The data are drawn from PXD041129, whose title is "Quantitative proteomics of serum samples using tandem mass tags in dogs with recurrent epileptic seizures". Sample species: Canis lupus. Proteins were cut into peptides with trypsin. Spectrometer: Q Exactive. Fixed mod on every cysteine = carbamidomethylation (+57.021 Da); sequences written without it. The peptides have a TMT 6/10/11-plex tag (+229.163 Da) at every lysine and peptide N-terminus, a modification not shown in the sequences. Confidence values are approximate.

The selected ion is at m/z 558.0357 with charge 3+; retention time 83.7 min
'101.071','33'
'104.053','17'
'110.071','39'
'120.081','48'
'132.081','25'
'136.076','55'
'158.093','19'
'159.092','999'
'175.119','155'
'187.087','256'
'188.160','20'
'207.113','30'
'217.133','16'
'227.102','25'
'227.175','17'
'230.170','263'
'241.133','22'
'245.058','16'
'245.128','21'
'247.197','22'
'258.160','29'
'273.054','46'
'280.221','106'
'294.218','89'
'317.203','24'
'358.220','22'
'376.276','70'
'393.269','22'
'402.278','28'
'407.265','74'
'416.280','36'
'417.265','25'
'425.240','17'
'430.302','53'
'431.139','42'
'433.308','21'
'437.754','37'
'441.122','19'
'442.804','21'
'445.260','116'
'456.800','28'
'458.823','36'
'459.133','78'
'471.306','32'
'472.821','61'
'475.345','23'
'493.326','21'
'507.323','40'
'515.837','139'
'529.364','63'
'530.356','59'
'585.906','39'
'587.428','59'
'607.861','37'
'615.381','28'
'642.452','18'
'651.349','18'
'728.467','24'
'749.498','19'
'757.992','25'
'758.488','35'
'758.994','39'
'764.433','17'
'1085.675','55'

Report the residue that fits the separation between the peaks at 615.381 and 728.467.
The difference is 113.086, which corresponds to leucine or isoleucine (L/I), residue mass 113.084.

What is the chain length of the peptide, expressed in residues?
A total of 10 residues.

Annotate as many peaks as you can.
175.119,y1 +R
615.381,y5
728.467,y6 +I
1085.675,y9 +PFL
587.428,b1 +K
294.218,b1++
416.280,b3++ +PF
472.821,b4++ +L
529.364,b5++ +I
585.906,b6++ +I
642.452,b7++ +I
749.498,b9++ +VD
158.093,y1-NH3
120.081,immonium F
230.170,whole tag

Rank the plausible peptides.
1. KPFLIIIVDR	99%

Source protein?
Serpin family A member 11 (A0A8C0N365), residues 480 to 489 (shared; other genes: 2).

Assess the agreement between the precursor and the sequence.
m/z (calc) = 558.0357; error = 0.0 ppm.

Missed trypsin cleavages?
No site was missed.